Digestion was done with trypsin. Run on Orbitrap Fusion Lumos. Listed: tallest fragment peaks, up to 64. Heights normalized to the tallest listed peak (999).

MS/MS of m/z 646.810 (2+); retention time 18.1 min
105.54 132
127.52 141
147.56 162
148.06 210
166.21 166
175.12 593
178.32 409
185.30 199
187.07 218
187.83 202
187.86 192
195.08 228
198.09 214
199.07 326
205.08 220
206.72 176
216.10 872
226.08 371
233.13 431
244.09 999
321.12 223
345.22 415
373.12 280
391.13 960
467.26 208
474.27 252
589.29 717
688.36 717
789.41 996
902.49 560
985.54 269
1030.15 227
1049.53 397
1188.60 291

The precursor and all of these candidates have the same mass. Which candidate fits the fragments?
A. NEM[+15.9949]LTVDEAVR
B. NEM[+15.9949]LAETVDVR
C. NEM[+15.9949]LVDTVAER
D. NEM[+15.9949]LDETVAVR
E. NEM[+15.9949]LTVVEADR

Candidate A. Matches (b and y ions) = 10 for A, 6 for B, 7 for C, 7 for D and 8 for E.

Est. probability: 0.99
Marked peaks:
175.12  y1+
345.22  y3+
474.27  y4+
589.29  y5+
688.36  y6+
789.41  y7+
902.49  y8+
1049.53  y9+
244.09  b2+
391.13  b3+
226.08  b2-H2O+
373.12  b3-H2O+
216.10  a2+